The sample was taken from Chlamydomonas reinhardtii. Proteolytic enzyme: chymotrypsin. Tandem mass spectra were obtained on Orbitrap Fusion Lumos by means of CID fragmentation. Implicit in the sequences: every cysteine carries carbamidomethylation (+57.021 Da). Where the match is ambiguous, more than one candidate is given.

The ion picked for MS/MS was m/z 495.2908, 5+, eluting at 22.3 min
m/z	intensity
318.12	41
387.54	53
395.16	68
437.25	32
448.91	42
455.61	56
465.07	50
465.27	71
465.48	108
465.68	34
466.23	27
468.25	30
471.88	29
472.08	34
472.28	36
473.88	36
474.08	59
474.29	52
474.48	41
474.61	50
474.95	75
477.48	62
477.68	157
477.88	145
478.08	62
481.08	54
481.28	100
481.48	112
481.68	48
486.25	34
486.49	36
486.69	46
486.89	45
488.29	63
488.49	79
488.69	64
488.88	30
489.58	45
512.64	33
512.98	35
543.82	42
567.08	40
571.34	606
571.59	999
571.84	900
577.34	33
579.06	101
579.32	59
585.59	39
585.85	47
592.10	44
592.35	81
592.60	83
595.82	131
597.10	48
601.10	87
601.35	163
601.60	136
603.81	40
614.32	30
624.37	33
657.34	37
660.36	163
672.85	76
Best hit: unknown
Measured neutral mass: 2471.418 Da